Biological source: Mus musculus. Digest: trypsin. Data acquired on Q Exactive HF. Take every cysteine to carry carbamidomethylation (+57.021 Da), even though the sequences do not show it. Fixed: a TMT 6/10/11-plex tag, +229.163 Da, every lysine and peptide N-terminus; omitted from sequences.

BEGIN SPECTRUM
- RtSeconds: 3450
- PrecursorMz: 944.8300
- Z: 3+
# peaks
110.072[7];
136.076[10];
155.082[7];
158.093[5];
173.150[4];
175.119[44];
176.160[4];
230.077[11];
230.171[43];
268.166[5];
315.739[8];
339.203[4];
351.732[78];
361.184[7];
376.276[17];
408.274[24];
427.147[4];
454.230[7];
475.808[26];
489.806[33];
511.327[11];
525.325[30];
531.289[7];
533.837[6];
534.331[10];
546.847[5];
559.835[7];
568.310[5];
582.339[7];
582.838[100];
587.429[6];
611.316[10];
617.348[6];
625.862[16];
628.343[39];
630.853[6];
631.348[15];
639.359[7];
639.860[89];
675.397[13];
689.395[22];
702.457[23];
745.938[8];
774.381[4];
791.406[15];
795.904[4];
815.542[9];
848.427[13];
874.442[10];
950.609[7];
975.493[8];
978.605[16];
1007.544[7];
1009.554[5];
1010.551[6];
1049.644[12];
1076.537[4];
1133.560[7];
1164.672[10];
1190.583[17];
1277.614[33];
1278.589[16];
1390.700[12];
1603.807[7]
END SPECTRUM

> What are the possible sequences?
KDLYANNVMSGGTTMYPGIADR
Chance of being right: 90%

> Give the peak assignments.
b(2)++ (351.732), y(1) (175.119), tag ion (230.171), y(6) (628.343), b(4)++ (489.806), b(5)++ (525.325), b(3)++ (408.274), b(2) (702.457), b(4) (978.605), y(7) (791.406), b(5) (1049.644), immonium Y (136.076), y(6)-NH3 (611.316), b(3) (815.542), int. PGIAD (454.230), y(3) (361.184), a(4) (950.609), y(5) (531.289), b(1) (587.429), b(7)-NH3++ (630.853), int. PGI (268.166), y(1)-NH3 (158.093), y(7)-NH3 (774.381), int. PGIA (339.203)

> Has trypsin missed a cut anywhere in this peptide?
1, C-terminal to K1.